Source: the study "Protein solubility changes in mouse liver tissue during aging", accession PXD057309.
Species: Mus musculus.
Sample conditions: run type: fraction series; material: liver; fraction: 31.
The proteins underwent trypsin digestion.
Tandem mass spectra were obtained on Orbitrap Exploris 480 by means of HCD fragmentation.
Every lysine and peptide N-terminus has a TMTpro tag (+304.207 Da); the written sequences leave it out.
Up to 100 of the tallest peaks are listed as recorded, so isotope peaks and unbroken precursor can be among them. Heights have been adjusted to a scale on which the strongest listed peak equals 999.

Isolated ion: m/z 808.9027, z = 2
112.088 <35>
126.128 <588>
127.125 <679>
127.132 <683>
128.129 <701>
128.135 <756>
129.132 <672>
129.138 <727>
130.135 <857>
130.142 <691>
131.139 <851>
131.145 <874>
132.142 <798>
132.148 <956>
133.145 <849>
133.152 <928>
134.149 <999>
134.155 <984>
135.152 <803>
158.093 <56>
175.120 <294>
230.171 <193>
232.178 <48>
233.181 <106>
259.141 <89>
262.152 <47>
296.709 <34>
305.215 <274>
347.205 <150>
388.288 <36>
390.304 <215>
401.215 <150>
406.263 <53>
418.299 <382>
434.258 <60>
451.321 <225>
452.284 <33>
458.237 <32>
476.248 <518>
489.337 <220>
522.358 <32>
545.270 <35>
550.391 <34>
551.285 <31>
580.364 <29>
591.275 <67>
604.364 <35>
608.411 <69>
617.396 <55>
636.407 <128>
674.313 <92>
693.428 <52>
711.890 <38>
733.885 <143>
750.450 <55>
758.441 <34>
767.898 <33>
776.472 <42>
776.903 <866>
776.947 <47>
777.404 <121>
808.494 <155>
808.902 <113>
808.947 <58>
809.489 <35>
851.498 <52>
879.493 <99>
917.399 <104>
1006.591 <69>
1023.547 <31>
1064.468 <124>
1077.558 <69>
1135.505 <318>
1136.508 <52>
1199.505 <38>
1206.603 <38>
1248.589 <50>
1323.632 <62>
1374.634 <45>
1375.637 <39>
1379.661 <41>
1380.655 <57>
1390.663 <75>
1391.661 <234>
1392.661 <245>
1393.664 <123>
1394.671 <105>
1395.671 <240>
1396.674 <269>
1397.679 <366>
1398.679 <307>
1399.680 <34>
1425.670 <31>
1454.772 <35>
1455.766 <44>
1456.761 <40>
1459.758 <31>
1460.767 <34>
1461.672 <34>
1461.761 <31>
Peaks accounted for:
175.120 y1+ +R
347.205 y3+ +AT
476.248 y4+ +E
591.275 y5+ +D
1199.505 y11+
418.299 b1+ +I
489.337 b2+ +A
636.407 b3+ +F
693.428 b4+ +G
750.450 b5+ +G
879.493 b6+ +E
158.093 y1-NH3+
259.141 y2-NH3+
458.237 y4-H2O+
674.313 y6-CH4SO+
917.399 y9-CH4SO+
1064.468 y10-CH4SO+
1135.505 y11-CH4SO+
1077.558 b8-CH4SO+
1206.603 b9-CH4SO+
1323.632 b10-H2O+
390.304 a1+
608.411 a3+
851.498 a6+
776.903 precursor-CH4SO++
808.902 precursor++
112.088 immonium R-NH3
305.215 tag ion
126.128 tag reporter
127.125 tag reporter
127.132 tag reporter
128.129 tag reporter
128.135 tag reporter
129.132 tag reporter
129.138 tag reporter
130.135 tag reporter
130.142 tag reporter
131.139 tag reporter
131.145 tag reporter
132.142 tag reporter
132.148 tag reporter
133.145 tag reporter
133.152 tag reporter
134.149 tag reporter
134.155 tag reporter
135.152 tag reporter
777.404 precursor-CH4SO++ isotope
1136.508 y11-CH4SO+ isotope
Best hit: IAFGGEM[+15.9949]DEATR
Match confidence: 0.99
Alternative assignments: none
Modified residues: oxidation on M7
Chemical formula: C62[13C]7H110N16[15N]2O24S
Calculated mass: 1615.7837 Da
Cleavages seen: 10 of 11
Order not fixed by the main ion series: A10-T11